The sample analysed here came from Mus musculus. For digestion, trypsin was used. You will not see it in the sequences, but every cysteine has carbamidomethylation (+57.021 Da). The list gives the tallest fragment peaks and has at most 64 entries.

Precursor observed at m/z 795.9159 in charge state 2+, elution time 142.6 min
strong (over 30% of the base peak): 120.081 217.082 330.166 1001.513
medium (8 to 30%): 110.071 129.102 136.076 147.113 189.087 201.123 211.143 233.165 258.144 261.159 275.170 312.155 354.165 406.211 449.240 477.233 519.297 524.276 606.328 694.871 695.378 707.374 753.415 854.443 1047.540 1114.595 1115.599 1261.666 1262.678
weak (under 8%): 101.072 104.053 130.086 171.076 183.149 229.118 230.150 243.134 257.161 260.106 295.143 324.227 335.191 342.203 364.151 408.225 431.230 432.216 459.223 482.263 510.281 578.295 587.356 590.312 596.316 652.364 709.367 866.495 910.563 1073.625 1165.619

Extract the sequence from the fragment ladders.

The precursor appears at m/z 795.9159 with charge 2+; its neutral mass is 1589.817 Da.

Beginning at water plus a proton (19.018), read the y ions from the C-terminus:
y1 147.113: +128.095 = K
y2 275.170: +128.057 = Q
y3 406.211: +131.041 = M
y4 519.297: +113.086 = L/I
y5 606.328: +87.031 = S
y6 707.374: +101.046 = T
y7 854.443: +147.069 = F
y8 1001.513: +147.070 = F
y9 1114.595: +113.082 = L/I
y10 1261.666: +147.071 = F
Delta (MH+ - last y): 329.16 = residues left unassigned

With a proton (1.007) as the starting point, the b ladder from the N-terminus reads:
b2 217.082: +216.075 = possibly D + T, or E + S
b3 330.166: +113.084 = L/I
b4 477.233: +147.067 = F
b5 590.312: +113.079 = L/I

Sequence with mass gaps: {216.075}LFLFFTSLMQK. Mass does not tell L from I, so L stands for either.

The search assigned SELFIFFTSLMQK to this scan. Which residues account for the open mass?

The gap of 216.075 is SE, calculated 216.075.
Total: 1589.816 Da calculated, 1589.817 Da from the precursor.

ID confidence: confident
Fragment annotation: 217.082 (b2+), 330.166 (b3+), 120.081 (imm(F)), 1001.513 (y8+), 233.165 (LF-CO internal), 261.159 (LF internal), 189.087 (a2+), 854.443 (y7+), 477.233 (b4+), 406.211 (y3+), 707.374 (y6+), 1115.599 (y9+ isotope), 129.102 (y1-H2O+), 1114.595 (y9+), 449.240 (a4+), 606.328 (y5+), 275.170 (y2+), 519.297 (y4+), 258.144 (y2-NH3+), 1262.678 (y10+ isotope), 147.113 (y1+), 312.155 (b3-H2O+), 201.123 (SL internal), 1261.666 (y10+), 459.223 (b4-H2O+), 257.161 (y2-H2O+), 260.106 (MQ internal), 130.086 (y1-NH3+), 101.072 (imm(Q)), 590.312 (b5+), 243.134 (EL internal), 408.225 (FIF internal), 104.053 (imm(M)), 295.143 (FF internal)
Probable co-eluting peptide: KTFPLPLLYFGNQITGLFSTK/3 at m/z 795.78, with 230.150 (b2+), 335.191 (y3+), 482.263 (y4+), 587.356 (b5+), 652.364 (y6+), 753.415 (y7+), 866.495 (y8+), 1165.619 (y11+)